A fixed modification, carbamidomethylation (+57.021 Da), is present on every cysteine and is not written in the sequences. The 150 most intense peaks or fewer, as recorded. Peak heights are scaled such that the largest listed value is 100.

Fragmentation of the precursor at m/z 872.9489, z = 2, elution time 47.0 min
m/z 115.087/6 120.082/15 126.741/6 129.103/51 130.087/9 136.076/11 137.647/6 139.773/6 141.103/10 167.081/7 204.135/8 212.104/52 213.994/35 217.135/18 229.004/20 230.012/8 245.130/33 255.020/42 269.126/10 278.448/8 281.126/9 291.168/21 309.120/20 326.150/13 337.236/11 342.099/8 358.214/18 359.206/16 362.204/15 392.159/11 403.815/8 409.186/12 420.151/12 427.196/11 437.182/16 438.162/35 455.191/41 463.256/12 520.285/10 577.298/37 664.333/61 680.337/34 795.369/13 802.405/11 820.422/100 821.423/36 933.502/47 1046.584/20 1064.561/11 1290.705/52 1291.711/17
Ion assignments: 204.14: y2; 291.17: y3; 362.20: y4; 463.26: y5; 520.29: y6; 577.30: y7; 664.33: y8; 820.42: y10; 933.50: y11; 1046.58: y12; 1290.71: y14; 212.10: b2; 269.13: b3; 326.15: b4; 455.19: b5; 129.10: y1-H2O; 130.09: y1-NH3; 802.41: y10-H2O; 309.12: b4-NH3; 437.18: b5-H2O; 438.16: b5-NH3; 795.37: b8-NH3; 1064.56: b11-NH3; 427.20: a5; 217.14: internal PF-CO; 245.13: internal PF; 358.21: internal PFL; 120.08: imm F; 821.42: y10 iso1; 1291.71: y14 iso1
Candidate peptides:
1) PNGGEPFLIGVSGGTASGK (confident, 98%)
Modifications: none
Formula: C76H121N21O26
Calculated mass: 1743.8792 Da
Intensity explained: 74%
Taxon: Homo sapiens
Observed mass: 1743.883 Da
Residues whose order the peaks leave open: P1-N2, P6-F7, G10-V11, G18-K19

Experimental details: Organism: Homo sapiens. The technique used to fragment the peptides was HCD.